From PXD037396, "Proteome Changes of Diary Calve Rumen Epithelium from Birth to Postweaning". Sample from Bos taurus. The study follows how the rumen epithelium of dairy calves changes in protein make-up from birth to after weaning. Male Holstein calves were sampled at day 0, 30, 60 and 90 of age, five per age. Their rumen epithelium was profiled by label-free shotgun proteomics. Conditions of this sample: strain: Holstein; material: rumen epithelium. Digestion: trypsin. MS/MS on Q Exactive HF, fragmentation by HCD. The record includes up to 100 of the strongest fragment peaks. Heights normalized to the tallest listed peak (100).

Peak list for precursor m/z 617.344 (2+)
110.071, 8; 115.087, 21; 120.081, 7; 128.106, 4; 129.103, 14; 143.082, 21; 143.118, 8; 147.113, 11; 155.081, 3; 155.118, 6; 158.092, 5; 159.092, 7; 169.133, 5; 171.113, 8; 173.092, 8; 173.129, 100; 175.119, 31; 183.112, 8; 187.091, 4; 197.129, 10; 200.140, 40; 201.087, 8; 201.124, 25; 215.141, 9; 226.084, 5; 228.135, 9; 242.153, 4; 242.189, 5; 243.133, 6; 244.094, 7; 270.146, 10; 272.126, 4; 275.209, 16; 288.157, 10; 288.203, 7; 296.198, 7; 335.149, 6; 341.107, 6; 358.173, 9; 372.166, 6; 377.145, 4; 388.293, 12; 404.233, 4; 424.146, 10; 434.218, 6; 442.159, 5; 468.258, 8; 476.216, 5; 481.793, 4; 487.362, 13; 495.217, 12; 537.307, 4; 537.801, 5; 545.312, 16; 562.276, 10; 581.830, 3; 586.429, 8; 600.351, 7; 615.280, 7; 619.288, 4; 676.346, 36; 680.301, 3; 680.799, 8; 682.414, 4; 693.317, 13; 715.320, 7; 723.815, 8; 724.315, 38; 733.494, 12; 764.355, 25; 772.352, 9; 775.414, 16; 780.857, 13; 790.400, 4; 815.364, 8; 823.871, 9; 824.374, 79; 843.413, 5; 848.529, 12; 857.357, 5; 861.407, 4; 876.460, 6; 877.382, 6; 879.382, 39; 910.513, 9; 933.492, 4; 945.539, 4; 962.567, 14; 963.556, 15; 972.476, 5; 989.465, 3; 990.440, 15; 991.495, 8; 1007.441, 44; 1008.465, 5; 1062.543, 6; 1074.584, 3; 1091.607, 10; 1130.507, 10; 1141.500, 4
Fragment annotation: 147.11 [y1 +K]; 275.21 [y2 +K]; 388.29 [y3 +L]; 487.36 [y4 +V]; 586.43 [y5 +V]; 733.49 [y6 +F]; 848.53 [y7 +D]; 962.57 [y8 +N]; 481.79 [y8++]; 1091.61 [y9 +E]; 581.83 [y10++ +A]; 143.08 [b2 +AA]; 272.13 [b3 +E]; 129.10 [y1-H2O]; 945.54 [y8-NH3]; 1074.58 [y9-NH3]; 537.31 [y9-H2O++]; 537.80 [y9-NH3++]; 115.09 [a2]; 120.08 [immonium F]
Interpretation: AAENDFVVLKK (confident)
Molecular formula: C56H92N14O17
Calculated monoisotopic mass: 1232.6765 Da
Share of listed intensity explained: 17%
Peptide ends: one end was not made by the enzyme